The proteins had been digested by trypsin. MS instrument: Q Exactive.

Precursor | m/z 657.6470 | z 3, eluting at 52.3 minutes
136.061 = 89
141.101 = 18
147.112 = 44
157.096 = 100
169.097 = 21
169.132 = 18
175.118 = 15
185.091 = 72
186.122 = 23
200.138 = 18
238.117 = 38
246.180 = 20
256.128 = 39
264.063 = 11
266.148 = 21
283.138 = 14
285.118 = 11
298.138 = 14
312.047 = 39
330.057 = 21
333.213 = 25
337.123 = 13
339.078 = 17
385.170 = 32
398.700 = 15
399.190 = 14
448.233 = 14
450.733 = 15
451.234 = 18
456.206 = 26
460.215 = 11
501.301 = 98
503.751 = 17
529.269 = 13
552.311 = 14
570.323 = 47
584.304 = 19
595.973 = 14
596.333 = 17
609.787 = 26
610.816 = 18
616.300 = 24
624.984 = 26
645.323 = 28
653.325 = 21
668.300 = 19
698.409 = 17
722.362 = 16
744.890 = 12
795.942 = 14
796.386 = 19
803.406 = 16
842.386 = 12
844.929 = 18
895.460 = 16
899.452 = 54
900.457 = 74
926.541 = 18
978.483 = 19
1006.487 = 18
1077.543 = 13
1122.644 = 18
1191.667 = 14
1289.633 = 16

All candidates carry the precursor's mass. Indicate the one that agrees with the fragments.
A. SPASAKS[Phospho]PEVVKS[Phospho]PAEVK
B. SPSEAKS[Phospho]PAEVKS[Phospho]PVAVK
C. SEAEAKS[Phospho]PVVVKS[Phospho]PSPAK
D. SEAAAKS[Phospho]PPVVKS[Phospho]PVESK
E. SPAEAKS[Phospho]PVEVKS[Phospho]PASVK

Answer: E (SPAEAKS[Phospho]PVEVKS[Phospho]PASVK). A count of matched b and y ions gives 4 for A, 3 for B, 3 for C, 1 for D and 15 for E.

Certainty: high
Explained peaks:
141.101 → internal PA-28
147.112 → y1
157.096 → a2
169.097 → internal PA
185.091 → b2
200.138 → internal AK
238.117 → b3-18
246.180 → y2
256.128 → b3
298.138 → internal PAE
333.213 → y3
385.170 → b4
398.700 → y7^2
448.233 → y8^2
456.206 → b5
501.301 → y5
503.751 → y9-18^2
570.323 → y6-98
584.304 → b6
610.816 → y11^2
624.984 → precursor-98^3
645.323 → y12-98^2
653.325 → b7-98
668.300 → y6
698.409 → y7-98
744.890 → y14-98^2
796.386 → y7
844.929 → y16-98^2
895.460 → y8
978.483 → b10-98
1006.487 → y9-18
1077.543 → b11-98
1122.644 → y11-98
1289.633 → y12-98